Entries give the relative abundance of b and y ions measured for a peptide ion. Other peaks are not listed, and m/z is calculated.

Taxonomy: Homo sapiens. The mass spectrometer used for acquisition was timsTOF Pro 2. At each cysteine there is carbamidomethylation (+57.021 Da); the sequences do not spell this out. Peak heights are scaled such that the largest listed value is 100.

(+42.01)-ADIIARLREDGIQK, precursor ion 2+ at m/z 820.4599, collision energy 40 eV
445.277 75 y4
455.250 100 b4
560.304 48 y5
845.448 83 y7
951.573 56 b8
958.532 45 y8
1080.616 83 b9
1114.633 30 y9
1185.670 33 y10
1195.643 68 b10

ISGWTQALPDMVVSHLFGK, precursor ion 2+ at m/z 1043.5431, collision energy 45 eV
601.346 53 y5
673.330 51 b6
744.367 99 b7
787.446 68 y7
857.452 75 b8
1229.635 100 y11
1342.719 28 y12
1413.756 31 y13
1642.862 67 y15

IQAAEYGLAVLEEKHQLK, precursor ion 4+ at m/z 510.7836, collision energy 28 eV
242.150 100 b2
313.187 48 b3
512.793 58 y8²⁺
562.327 88 y9²⁺
597.846 47 y10²⁺
653.409 21 y5
654.388 76 y11²⁺
682.898 32 y12²⁺
733.352 90 b7
782.452 71 y6
846.436 40 b8

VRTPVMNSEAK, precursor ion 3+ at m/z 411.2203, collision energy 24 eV
256.177 60 b2
357.224 68 b3
434.225 57 y4
438.218 89 y8²⁺
454.277 88 b4
548.267 38 y5
553.346 98 b5
679.308 100 y6
684.386 7 b6

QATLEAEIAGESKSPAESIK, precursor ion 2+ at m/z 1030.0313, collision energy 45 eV
543.277 45 b5
644.361 45 y6
859.488 52 y8
927.478 89 b9
1113.542 31 b11
1132.584 100 y11
1316.706 39 y13

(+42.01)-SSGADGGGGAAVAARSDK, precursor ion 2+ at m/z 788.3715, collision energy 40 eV
262.140 47 y2
274.103 60 b3
460.167 100 b5
574.210 19 b7
576.310 40 y5
631.232 58 b8
647.347 37 y6
688.253 42 b9
746.416 94 y7
759.290 16 b10
817.453 65 y8
830.328 63 b11
888.490 50 y9
1059.554 40 y12
1231.603 43 y14
1302.640 26 y15
1446.693 47 y17

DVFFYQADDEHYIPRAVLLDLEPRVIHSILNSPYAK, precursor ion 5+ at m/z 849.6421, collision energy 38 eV
215.103 62 b2
283.153 60 y5²⁺
362.171 100 b3
396.716 69 y7²⁺
478.266 73 y4
509.239 50 b4
565.304 13 y10²⁺
672.303 58 b5
679.341 47 y6
792.425 34 y7
797.957 63 y14²⁺
800.361 53 b6
862.478 65 y15²⁺
905.509 35 y8
919.020 57 y16²⁺
986.425 52 b8
992.541 44 y9
1033.076 20 y18²⁺
1452.222 47 b24²⁺